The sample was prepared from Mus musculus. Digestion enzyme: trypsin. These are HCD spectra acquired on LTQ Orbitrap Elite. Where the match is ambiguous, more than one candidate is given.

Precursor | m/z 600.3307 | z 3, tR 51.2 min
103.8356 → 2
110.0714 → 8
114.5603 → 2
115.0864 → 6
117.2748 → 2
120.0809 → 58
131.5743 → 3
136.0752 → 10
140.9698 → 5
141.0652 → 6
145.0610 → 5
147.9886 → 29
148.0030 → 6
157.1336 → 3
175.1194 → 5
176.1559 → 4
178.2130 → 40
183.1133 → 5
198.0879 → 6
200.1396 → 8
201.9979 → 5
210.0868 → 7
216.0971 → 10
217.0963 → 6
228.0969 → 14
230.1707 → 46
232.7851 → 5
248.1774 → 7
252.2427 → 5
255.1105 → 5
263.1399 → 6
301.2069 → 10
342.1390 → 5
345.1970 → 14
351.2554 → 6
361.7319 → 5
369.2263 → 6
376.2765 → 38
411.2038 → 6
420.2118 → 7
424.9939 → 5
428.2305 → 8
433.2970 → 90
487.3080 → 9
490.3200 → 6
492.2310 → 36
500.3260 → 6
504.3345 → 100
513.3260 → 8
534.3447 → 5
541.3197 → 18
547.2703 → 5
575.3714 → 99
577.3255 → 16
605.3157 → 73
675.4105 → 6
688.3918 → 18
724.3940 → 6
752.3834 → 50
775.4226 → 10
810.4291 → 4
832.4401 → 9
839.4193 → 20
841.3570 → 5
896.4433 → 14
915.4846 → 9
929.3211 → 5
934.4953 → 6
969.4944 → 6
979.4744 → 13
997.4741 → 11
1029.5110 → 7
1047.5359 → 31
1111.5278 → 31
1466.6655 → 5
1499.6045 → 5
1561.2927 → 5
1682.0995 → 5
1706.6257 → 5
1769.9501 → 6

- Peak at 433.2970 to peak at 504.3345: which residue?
  For a gap of 71.0375, the match is alanine (A), with residue mass 71.0371.

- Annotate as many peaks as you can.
  504.3345 = y3, 575.3714 = y4, 433.2970 = y2, 605.3157 = b3, 120.0809 = immonium F, 752.3834 = b4, 230.1707 = whole tag, 376.2765 = y1, 492.2310 = b2, 1047.5359 = b8-CH4SO, 1111.5278 = b8, 839.4193 = b5, 541.3197 = b3-CH4SO, 577.3255 = a3, 345.1970 = b1, 896.4433 = b6, 979.4744 = b7-H2O, 216.0971 = internal-TN, 775.4226 = b5-CH4SO, 832.4401 = b6-CH4SO, 487.3080 = y3-NH3, 428.2305 = b2-CH4SO, 724.3940 = a4, 198.0879 = internal-TN-H2O, 145.0610 = internal-SG

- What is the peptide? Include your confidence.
  * (tmt)-N(deam)M(ox)LFSGTNIAAGK(tmt)	0.99